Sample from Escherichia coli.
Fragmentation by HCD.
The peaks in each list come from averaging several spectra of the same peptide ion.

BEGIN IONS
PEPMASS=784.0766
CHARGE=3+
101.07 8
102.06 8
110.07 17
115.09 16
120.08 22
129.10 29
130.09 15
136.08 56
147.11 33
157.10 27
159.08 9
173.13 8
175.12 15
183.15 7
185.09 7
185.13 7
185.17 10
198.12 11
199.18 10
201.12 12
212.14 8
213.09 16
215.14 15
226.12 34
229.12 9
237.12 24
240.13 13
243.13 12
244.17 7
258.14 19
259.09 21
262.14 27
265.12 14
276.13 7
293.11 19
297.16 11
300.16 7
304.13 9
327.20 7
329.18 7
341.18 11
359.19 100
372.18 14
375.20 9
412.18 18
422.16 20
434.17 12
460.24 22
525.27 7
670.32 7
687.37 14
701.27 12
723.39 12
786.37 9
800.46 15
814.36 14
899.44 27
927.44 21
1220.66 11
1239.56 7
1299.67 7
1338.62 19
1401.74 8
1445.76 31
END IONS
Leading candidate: VGTYEELIPQADLVINLTPDK, carrying a sodium ion in place of a proton (+21.982 Da) at an undetermined site (confidence 0.99)
Protein match: Ketol-acid reductoisomerase (NADP(+)) (ilvC, P05793) | Protein positions: 89-109 | Species: Escherichia coli
Peak identities:
359.19 → y3
136.08 → imm(Y)
226.12 → int. PQ
147.11 → y1
1445.76 → y13
129.10 → a2
262.14 → y2
157.10 → b2
237.12 → int. TY-CO
460.24 → y4
259.09 → int. EE
422.16 → int. YEE
258.14 → b3
1338.62 → b12
293.11 → int. YE
213.09 → int. PD
130.09 → y1-NH3
215.14 → int. LT
800.46 → y7
372.18 → int. EEL
265.12 → int. TY
687.37 → y6
240.13 → b3-H2O
723.39 → y13++
243.13 → int. EL
434.17 → int. PQAD(na)
297.16 → int. PQA
341.18 → y3-H2O
198.12 → int. PQ-CO
1220.66 → y11
159.08 → int. GT
101.07 → imm(Q)
102.06 → imm(E)
327.20 → int. VIN
185.09 → int. PD-CO
329.18 → int. NLT